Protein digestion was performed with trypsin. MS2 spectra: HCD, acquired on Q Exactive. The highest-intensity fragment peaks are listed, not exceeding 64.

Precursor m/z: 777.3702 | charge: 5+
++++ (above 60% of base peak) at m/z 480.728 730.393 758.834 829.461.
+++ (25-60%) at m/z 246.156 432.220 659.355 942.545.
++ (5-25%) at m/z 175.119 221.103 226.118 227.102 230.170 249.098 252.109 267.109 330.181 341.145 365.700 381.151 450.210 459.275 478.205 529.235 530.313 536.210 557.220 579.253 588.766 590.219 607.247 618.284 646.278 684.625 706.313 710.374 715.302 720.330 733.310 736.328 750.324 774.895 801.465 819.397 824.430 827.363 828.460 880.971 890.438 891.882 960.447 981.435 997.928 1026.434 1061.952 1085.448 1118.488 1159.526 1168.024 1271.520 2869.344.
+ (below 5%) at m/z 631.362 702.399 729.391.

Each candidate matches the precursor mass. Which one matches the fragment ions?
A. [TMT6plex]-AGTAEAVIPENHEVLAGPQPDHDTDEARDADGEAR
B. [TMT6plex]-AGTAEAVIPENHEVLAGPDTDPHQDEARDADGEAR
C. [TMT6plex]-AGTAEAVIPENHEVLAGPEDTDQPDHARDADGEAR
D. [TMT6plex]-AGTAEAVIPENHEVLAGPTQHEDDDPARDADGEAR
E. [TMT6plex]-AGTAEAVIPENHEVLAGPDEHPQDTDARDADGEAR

Answer: E, [TMT6plex]-AGTAEAVIPENHEVLAGPDEHPQDTDARDADGEAR.

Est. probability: 99%
Explained peaks: y(1) 175.119, int(PQ) 226.118, int(PE) 227.102, cleaved tag 230.170, y(2) 246.156, int(HE-H2O) 249.098, int(NH) 252.109, int(HE) 267.109, int(PEN) 341.145, int(ENH) 381.151, y(4) 432.220, b(3) 459.275, int(PENH) 478.205, y(9)²⁺ 480.728, y(5)-H2O 529.235, b(4) 530.313, int(PQDTD) 557.220, y(11)²⁺ 588.766, int(PENHE) 607.247, y(6) 618.284, a(5) 631.362, y(12)²⁺ 646.278, b(5) 659.355, y(19)³⁺ 684.625, a(6) 702.399, int(PENHEV) 706.313, b(12)²⁺ 710.374, y(7)-H2O 715.302, b(6) 730.393, y(7) 733.310, y(14)-NH3²⁺ 750.324, y(14)²⁺ 758.834, b(13)²⁺ 774.895, a(7) 801.465, b(14)²⁺ 824.430, y(15)²⁺ 827.363, b(7) 829.461, b(15)²⁺ 880.971, y(16)²⁺ 891.882, b(8) 942.545, y(9) 960.447, y(18)²⁺ 997.928, y(19)²⁺ 1026.434, y(20)²⁺ 1061.952, y(21)²⁺ 1118.488, y(22)-NH3²⁺ 1159.526, y(22)²⁺ 1168.024